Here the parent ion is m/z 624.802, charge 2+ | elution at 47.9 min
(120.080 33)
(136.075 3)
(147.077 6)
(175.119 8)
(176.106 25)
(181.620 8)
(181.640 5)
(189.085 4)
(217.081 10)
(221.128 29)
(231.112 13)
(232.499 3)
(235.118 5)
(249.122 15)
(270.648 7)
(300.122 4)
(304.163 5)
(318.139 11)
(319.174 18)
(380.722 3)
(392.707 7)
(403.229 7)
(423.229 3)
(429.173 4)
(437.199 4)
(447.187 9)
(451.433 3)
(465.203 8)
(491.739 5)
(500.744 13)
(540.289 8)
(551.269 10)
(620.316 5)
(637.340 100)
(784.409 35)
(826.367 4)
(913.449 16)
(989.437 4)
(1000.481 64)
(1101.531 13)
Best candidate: FTSEFPHVER
Est. probability: 0.99
Alternatives: none close
Elemental formula: C57H81N15O17 | Theoretical neutral mass: 1247.5935 Da | Cleavages seen: 9 of 9 | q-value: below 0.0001 | Species: Arabidopsis thaliana | Residues the ladder does not order: none
Labelled peaks: 175.119 [y1 +R] | 304.163 [y2 +E] | 403.229 [y3 +V] | 540.289 [y4 +H] | 637.340 [y5 +P] | 319.174 [y5++] | 784.409 [y6 +F] | 392.707 [y6++] | 913.449 [y7 +E] | 1000.481 [y8 +S] | 500.744 [y8++] | 1101.531 [y9 +T] | 551.269 [y9++] | 249.122 [b2 +FT] | 620.316 [y5-NH3] | 491.739 [y8-H2O++] | 231.112 [b2-H2O] | 447.187 [b4-H2O] | 221.128 [a2] | 189.085 [internal-TS] | 217.081 [internal-SE] | 235.118 [internal-PH] | 120.080 [F immonium]

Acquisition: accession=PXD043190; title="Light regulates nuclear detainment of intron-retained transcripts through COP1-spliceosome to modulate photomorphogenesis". The sample material stems from Arabidopsis thaliana. Recorded for this sample: genotype: DCS1 overexpression (YFP tag); treatment: immunoprecipitation bait DCS1 (YFP tag). The protein sample was treated with trypsin for digestion. Acquisition: HCD on Orbitrap Fusion.